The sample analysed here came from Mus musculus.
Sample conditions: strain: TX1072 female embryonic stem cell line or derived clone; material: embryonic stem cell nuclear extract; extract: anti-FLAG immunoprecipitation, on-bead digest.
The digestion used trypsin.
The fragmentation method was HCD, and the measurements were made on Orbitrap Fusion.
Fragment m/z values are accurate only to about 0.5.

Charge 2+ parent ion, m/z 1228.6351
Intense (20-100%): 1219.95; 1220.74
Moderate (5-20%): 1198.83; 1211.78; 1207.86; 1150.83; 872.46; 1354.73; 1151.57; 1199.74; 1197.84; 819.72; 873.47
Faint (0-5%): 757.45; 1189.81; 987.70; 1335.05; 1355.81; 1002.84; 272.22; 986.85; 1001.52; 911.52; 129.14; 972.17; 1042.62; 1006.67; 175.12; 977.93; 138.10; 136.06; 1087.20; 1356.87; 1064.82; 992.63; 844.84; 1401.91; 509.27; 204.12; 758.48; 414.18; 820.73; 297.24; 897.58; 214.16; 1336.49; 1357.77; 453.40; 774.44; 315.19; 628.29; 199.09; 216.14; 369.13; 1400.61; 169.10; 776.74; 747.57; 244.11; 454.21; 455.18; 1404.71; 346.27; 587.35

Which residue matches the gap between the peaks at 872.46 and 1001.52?
Delta = 129.06; match: glutamate (E) (residue mass 129.04).

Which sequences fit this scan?
RAGELTEDEVERVITIMQNPR
Est. probability: 0.99
Not ruled out: none found

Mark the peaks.
| m/z | ion |
|---|---|
| 129.14 | a1 |
| 175.12 | y1 |
| 272.22 | y2 |
| 414.18 | b4 |
| 509.27 | b5-H2O |
| 757.45 | b7 |
| 758.48 | y6 |
| 872.46 | b8 |
| 873.47 | b8 iso1 |
| 1001.52 | b9 |
| 1150.83 | y20++ |
| 1211.78 | b11-H2O |
| 1219.95 | p-H2O++ |

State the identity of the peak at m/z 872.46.
Identity of m/z 872.46: b8 - the first 8 residues (RAGELTED), charge 1+.

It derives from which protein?
Small ribosomal subunit protein uS13 (Rps18, P62270), residues 55 to 75; the same sequence is also encoded elsewhere (other genes: 1).